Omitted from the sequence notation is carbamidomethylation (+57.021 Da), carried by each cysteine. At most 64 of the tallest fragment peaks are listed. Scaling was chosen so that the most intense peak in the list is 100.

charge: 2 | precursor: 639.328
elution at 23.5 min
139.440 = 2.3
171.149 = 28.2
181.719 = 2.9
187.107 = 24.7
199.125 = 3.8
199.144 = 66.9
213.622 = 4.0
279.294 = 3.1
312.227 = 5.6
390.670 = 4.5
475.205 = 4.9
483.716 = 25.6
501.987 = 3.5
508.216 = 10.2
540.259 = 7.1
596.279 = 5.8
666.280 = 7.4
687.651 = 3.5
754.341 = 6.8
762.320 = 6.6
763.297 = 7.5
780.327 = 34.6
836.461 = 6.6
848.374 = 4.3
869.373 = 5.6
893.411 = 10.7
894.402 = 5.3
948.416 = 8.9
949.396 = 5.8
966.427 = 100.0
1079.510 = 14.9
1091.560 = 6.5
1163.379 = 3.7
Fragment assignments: a2 at 171.149 | y2 at 187.107 | b2 at 199.144 | b3 at 312.227 | y10-NH3++ at 475.205 | y10++ at 483.716 | internal PDSAH at 508.216 | y11++ at 540.259 | y6 at 596.279 | y8 at 754.341 | y9 at 869.373 | y10-H2O at 948.416 | y10-NH3 at 949.396 | y10 at 966.427 | y11 at 1079.510
Matches:
#1 VVIPDSAHGTNPA, probability 99%
Mods: none | Monoisotopic mass: 1276.6412 Da | Intensity explained: 73% | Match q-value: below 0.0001 | Taxon: Ferrimicrobium acidiphilum | Neutral mass: 1276.641 Da | Specificity: one end was not made by the enzyme

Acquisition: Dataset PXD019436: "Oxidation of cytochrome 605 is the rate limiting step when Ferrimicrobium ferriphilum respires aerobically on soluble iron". Sample: Ferrimicrobium acidiphilum DSM 19497. The sample: strain: DSM 19497; material: cells. Peptides were generated by digestion with trypsin. Fragmentation by HCD; spectra measured on Orbitrap Fusion.